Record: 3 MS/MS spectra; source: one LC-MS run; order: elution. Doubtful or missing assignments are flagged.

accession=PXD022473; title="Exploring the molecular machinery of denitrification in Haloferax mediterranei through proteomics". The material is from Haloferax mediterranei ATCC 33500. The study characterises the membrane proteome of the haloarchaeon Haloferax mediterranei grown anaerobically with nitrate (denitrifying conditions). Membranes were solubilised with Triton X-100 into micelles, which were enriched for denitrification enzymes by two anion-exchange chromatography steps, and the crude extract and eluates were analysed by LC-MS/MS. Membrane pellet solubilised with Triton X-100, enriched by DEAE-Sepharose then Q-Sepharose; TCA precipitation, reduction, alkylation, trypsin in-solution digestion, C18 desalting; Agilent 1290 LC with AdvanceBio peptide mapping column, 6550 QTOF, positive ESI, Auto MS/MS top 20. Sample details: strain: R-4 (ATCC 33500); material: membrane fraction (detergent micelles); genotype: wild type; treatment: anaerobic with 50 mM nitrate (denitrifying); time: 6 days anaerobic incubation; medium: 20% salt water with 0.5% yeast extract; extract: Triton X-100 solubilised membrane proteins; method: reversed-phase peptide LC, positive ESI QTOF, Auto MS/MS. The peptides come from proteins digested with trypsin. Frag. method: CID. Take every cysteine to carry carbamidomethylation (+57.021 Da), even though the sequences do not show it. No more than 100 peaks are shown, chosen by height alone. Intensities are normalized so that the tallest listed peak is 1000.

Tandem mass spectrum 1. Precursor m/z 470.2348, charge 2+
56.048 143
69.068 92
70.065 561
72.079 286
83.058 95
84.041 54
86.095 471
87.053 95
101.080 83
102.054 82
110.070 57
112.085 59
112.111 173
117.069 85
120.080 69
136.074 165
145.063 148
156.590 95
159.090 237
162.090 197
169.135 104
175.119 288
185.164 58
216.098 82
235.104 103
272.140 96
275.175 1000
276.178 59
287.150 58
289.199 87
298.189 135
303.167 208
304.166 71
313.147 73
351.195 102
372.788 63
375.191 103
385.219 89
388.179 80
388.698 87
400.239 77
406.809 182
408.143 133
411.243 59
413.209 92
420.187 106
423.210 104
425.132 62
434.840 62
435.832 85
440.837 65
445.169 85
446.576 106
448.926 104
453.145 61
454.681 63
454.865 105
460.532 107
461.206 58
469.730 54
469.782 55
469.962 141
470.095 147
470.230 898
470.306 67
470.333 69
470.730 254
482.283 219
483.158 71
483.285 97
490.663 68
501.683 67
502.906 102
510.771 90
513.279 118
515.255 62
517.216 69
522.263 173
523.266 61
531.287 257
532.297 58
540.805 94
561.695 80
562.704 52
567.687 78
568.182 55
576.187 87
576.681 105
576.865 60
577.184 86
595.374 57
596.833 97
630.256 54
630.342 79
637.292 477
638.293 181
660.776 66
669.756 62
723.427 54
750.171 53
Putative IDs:
1. (+26)-YLDFAER: 50%
Ions assigned:
y1: 175.119
y2: 304.166
y3: 375.191
y4: 522.263
y5: 637.292
b2: 303.167
a1: 162.090
a2: 275.175
precursor²⁺: 470.230
imm(L/I): 86.095
imm(E): 102.054
imm(F): 120.080
imm(Y): 136.074
a2 isotope: 276.178
precursor²⁺ isotope: 470.730
y4 isotope: 523.266
y5 isotope: 638.293

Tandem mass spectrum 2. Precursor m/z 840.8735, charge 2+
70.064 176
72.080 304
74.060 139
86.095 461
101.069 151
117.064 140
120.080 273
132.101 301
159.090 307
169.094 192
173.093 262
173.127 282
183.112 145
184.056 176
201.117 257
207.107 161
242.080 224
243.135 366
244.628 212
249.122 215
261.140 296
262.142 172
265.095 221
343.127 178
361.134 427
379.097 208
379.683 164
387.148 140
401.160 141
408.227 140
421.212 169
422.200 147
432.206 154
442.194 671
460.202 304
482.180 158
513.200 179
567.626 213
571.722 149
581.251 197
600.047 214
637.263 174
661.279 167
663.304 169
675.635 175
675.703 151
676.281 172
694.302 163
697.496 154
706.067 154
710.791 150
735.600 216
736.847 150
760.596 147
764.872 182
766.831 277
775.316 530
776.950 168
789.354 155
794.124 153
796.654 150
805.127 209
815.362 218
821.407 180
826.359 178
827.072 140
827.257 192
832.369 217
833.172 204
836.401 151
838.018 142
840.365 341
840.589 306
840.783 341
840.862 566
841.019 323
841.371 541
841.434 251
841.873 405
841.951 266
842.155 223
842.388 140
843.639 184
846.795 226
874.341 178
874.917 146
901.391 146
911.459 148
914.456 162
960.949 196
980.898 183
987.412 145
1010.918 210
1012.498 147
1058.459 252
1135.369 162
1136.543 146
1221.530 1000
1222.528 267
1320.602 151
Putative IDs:
1. GSDTVYALEDFEAEL and a sodium ion in place of a proton (+21.982 Da), position not fixed by the fragments: 90%
Ions assigned:
y1: 132.101
y2: 261.140
y7: 874.341
y9: 1058.459
y10: 1221.530
y11: 1320.602
b4: 361.134
b5: 460.202
b7: 694.302
y2-H2O: 243.135
b3-H2O: 242.080
b4-H2O: 343.127
b5-H2O: 442.194
a2: 117.064
a5: 432.206
precursor²⁺: 840.862
imm(V): 72.080
imm(T): 74.060
imm(L/I): 86.095
imm(F): 120.080
precursor²⁺ isotope: 841.371
precursor²⁺ 2nd isotope: 841.873
y10 isotope: 1222.528

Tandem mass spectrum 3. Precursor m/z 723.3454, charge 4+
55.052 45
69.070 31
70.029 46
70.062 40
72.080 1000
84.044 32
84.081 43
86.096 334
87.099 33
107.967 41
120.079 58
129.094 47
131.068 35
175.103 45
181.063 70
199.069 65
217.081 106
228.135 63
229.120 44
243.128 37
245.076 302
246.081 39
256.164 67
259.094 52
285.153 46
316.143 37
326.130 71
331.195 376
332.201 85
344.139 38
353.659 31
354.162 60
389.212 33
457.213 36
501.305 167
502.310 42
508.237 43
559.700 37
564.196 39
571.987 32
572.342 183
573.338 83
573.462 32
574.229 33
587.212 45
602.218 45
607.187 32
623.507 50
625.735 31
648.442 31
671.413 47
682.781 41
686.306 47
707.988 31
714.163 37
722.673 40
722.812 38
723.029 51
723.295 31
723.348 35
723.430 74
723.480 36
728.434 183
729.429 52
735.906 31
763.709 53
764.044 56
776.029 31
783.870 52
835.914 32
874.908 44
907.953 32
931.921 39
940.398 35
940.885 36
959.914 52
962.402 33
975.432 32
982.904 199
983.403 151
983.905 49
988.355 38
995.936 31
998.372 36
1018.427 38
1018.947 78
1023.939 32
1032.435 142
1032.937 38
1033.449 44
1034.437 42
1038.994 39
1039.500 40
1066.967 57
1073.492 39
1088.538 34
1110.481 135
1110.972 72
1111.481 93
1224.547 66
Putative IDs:
1. DEVEELVDFIDSYESVGVVGVAGIPSK + a calcium ion in place of two protons (+37.947 Da) (site open): 40%
Ions assigned:
y3: 331.195
y5: 501.305
y6: 572.342
y7: 671.413
y8: 728.434
y18²⁺: 907.953
y20²⁺: 1038.994
y21²⁺: 1088.538
b2: 245.076
b3: 344.139
b3-H2O: 326.130
a2: 217.081
precursor⁴⁺: 723.348
internal GVA: 228.135
internal EV: 229.120
internal VGV: 256.164
internal EE: 259.094
internal GVAG: 285.153
imm(P): 70.062
imm(V): 72.080
imm(E-H2O): 84.044
imm(K-NH3): 84.081
imm(L/I): 86.096
imm(F): 120.079
imm(L/I) isotope: 87.099
b2 isotope: 246.081
y3 isotope: 332.201
y5 isotope: 502.310
y20²⁺ isotope: 1039.500